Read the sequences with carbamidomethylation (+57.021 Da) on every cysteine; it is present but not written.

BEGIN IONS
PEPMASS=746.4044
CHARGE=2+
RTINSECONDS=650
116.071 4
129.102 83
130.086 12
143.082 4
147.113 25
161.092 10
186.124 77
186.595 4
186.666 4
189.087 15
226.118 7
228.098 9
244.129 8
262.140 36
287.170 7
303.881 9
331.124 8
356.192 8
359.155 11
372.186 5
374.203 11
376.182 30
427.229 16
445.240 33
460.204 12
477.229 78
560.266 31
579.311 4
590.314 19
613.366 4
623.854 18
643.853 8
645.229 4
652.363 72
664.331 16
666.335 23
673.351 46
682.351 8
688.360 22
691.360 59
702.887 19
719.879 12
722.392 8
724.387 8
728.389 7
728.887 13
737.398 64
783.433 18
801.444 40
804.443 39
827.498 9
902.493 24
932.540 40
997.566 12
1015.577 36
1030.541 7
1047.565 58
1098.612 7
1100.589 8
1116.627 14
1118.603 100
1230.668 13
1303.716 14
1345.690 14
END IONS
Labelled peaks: y1-H2O 129.102, y1-NH3 130.086, y1 147.113, a2 161.092, internal-GK 186.124, b2 189.087, b3-H2O 228.098, y2-H2O 244.129, y2 262.140, internal-TGK 287.170, internal-TND 331.124, b4-H2O 356.192, y3-NH3 359.155, internal-GKAN[Deamidated] 372.186, b4 374.203, y3 376.182, b5-H2O 427.229, b5 445.240, y4-NH3 460.204, y4 477.229, b6 560.266, y5 590.314, y11^2 623.854, y12-NH3^2 643.853, y12^2 652.363, b13^2 673.351, b7 688.360, y6 691.360, y13^2 702.887, parent-H2O^2 737.398, b8-H2O 783.433, b8 801.444, y7 804.443, b9 902.493, y8 932.540, b10-H2O 997.566, b10 1015.577, y9-NH3 1030.541, y9 1047.565, b11-H2O 1098.612, y10-H2O 1100.589, b11 1116.627, y10 1118.603, b12 1230.668, y12 1303.716, b13 1345.690
Suggested sequence: STGKAN[Deamidated]KITITNDK, 99%
Theoretical neutral mass: 1490.7940 Da | Matched intensity: 90% | Bonds covered: 13 of 13 | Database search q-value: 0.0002 | Precursor neutral mass: 1490.794 Da

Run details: Organism of origin: Homo sapiens. The sample: material: right atrium biopsy; clinical group: mitral valve regurgitation; fraction: 7. The digest was prepared with trypsin. The spectra come from Q Exactive, and fragmentation was by HCD.